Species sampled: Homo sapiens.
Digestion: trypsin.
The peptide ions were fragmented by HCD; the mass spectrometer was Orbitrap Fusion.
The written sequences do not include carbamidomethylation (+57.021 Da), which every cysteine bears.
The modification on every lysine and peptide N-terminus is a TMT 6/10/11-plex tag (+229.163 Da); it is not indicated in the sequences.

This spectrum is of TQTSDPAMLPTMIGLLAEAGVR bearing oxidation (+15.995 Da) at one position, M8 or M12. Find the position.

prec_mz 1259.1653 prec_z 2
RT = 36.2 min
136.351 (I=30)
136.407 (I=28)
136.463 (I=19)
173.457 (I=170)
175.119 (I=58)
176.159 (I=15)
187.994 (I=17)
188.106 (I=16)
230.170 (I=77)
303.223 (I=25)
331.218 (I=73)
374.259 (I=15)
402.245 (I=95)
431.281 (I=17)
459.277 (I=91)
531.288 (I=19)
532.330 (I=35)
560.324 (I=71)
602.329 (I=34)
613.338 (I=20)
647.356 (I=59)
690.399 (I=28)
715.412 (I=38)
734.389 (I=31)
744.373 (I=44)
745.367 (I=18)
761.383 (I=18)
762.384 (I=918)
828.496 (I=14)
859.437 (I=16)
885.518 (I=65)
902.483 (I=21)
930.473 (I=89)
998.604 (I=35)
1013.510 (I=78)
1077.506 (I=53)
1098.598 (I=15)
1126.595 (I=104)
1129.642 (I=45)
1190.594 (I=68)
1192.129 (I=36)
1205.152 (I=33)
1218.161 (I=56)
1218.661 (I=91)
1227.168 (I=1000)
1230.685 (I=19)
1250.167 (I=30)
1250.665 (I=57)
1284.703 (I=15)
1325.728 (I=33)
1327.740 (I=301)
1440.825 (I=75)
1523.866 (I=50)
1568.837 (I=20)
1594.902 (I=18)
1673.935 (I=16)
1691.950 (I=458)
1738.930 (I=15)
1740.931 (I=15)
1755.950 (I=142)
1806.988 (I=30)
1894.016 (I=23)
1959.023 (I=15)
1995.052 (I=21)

The modification lies on M8, hence TQTSDPAM[Oxidation]LPTMIGLLAEAGVR. The modification must be on M8, not on M12, to fit b9 at 1190.594, y13 at 1327.740 and y14 at 1440.825.

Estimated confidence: 99%
Identified fragments: y1 = 175.12, y4 = 402.25, y5 = 531.29, y6 = 602.33, y7 = 715.41, y8 = 828.50, y9 = 885.52, y10 = 998.60, y11 = 1129.64, y12 = 1230.69, y13 = 1327.74, y14 = 1440.83, y17 = 1755.95, b1 = 331.22, b2 = 459.28, b3 = 560.32, b4 = 647.36, b5 = 762.38, b6 = 859.44, b7 = 930.47, b8 = 1077.51, b9 = 1190.59, y15-CH4SO = 1523.87, y16-CH4SO = 1594.90, y17-CH4SO = 1691.95, y17-NH3 = 1738.93, y18-CH4SO = 1806.99, y19-CH4SO = 1894.02, y20-CH4SO = 1995.05, b5-H2O = 744.37, b8-CH4SO = 1013.51, b9-CH4SO = 1126.60, a1 = 303.22, a2 = 431.28, a3 = 532.33, a5 = 734.39, a7 = 902.48, prec-CH4SO++ = 1227.17, prec-H2O++ = 1250.17, prec-NH3++ = 1250.67, internal-PTMIGL = 613.34, whole tag = 230.17